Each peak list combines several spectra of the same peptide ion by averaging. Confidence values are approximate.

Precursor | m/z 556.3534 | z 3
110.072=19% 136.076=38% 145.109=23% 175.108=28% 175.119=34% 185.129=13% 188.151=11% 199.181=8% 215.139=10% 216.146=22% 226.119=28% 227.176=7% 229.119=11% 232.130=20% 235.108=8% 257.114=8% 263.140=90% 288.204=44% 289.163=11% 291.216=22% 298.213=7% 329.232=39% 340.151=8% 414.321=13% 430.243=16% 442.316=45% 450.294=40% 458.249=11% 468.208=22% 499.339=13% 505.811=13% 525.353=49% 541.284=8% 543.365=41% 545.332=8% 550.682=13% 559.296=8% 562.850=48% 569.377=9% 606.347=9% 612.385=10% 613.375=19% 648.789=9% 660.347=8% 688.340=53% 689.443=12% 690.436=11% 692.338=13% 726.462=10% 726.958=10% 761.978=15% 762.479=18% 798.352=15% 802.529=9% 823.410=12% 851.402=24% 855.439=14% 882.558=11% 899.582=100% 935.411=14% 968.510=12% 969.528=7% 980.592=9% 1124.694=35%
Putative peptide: (+144.10)-ALLTPQPLK(+144.10)ELR (very high, 99%)
Intensity explained: 54%
Backbone bonds with an ion: 9 of 11
Peak labels: y1 (175.12), y2 (288.20), y4 (689.44), y5 (802.53), y6 (899.58), y6^2+ (450.29), y8 (1124.69), y8^2+ (562.85), y9^2+ (613.38), y11^2+ (726.46), b1 (216.15), b2 (329.23), b3 (442.32), b4 (543.37), b10^2+ (690.44), y6-NH3 (882.56), y7-NH3^2+ (505.81), b4-H2O (525.35), a1 (188.15), a3 (414.32), precursor-NH3^3+ (550.68), LL-CO internal (199.18), LT internal (215.14), PQ internal (226.12), LL internal (227.18), PLK(+144.10)E internal (612.39), whole tag (145.11), y11^2+ 13C (726.96)

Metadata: Species sampled: Plasmodium falciparum. Fragmentation mode: HCD.